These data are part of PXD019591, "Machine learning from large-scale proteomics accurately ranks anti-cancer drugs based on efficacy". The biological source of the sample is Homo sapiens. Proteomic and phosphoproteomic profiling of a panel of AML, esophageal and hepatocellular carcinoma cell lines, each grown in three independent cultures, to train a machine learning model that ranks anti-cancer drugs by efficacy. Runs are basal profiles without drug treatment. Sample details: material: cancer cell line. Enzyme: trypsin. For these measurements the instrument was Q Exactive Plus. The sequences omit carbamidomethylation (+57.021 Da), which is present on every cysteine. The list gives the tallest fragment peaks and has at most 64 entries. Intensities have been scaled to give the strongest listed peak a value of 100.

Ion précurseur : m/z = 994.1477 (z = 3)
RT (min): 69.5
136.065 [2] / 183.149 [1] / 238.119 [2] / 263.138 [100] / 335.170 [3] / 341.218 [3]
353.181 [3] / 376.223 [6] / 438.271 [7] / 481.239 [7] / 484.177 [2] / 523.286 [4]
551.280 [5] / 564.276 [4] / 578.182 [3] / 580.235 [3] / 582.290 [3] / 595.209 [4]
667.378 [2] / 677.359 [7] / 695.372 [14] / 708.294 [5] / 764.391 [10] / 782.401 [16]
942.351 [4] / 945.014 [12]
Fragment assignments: y2 = 263.138; y3 = 376.223; b4 = 353.181; b5 = 481.239; b6 = 582.290; b7 = 695.372; b8 = 782.401; b4-H2O = 335.170; b6-H2O = 564.276; b7-H2O = 677.359; b8-H2O = 764.391; a7 = 667.378
Interpretation: PGPTQTLSPNGENNNDIIQDNNGTIIPF
How sure: probable
Theoretical neutral mass: 2979.4210 Da
Precursor error: +0.1 ppm
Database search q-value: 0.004
Source protein: Microtubule-associated protein RP/EB family member 2 (MAPRE2, Q15555)
Protein positions: 2-29
Organism: Homo sapiens
Measured neutral mass: 2979.421 Da
Order not fixed by the main ion series: P1-T4, P9-I25, P27-F28